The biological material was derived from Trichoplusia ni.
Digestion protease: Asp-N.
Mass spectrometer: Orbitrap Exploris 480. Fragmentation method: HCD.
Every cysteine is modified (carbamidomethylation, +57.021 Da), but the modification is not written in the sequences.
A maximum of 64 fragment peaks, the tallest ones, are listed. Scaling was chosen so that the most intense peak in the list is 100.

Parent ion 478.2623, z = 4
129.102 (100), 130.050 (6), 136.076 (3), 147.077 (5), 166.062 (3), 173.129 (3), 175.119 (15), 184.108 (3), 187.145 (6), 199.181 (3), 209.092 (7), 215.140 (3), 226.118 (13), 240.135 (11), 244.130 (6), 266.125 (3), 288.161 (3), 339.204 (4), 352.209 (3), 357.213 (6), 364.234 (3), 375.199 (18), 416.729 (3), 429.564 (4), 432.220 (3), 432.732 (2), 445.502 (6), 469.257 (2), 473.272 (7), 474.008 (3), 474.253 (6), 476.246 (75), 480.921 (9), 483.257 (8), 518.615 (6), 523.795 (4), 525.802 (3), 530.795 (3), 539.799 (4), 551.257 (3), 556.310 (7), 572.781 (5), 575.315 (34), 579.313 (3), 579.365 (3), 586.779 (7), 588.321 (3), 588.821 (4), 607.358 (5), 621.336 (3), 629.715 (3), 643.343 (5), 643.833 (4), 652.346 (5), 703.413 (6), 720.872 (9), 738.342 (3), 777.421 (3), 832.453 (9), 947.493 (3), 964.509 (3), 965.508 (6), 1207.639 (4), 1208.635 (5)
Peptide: DKIIHQETLEKVTAER - very high, 99%
Modifications: none | Error: -3.6 ppm | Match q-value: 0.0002 | Protein: Transforming acidic coiled-coil-containing protein 2-like (LOC113498922, A0A7E5W2Z2)
Labelled peaks:
129.102 100 ?
130.050 6 ?
136.076 3 ?
147.077 5 ?
166.062 3 ?
173.129 3 ?
175.119 15 y1
184.108 3 ?
187.145 6 internal-TL-CO
199.181 3 ?
209.092 7 ?
215.140 3 internal-TL
226.118 13 b2-H2O
240.135 11 ?
244.130 6 b2
266.125 3 internal-HQ
288.161 3 y5++
339.204 4 b3-H2O
352.209 3 y6++
357.213 6 b3
364.234 3 internal-IIH
375.199 18 y3
416.729 3 y7++
429.564 4 ?
432.220 3 ?
432.732 2 b7++
445.502 6 ?
469.257 2 ?
473.272 7 y8++
474.008 3 precursor-NH3++++
474.253 6 b8-H2O++
476.246 75 y4
480.921 9 y12+++
483.257 8 b8++
518.615 6 y13+++
523.795 4 y9++
525.802 3 ?
530.795 3 b9-H2O++
539.799 4 b9++
551.257 3 ?
556.310 7 y14+++
572.781 5 ?
575.315 34 y5
579.313 3 b15+++
579.365 3 a5
586.779 7 ?
588.321 3 y10++
588.821 4 ?
607.358 5 b5
621.336 3 ?
629.715 3 ?
643.343 5 y11-H2O++
643.833 4 y11-NH3++
652.346 5 y11++
703.413 6 y6
720.872 9 y12++
738.342 3 ?
777.421 3 y13++
832.453 9 y7
947.493 3 b8-H2O
964.509 3 ?
965.508 6 b8
1207.639 4 b10
1208.635 5 b10 13C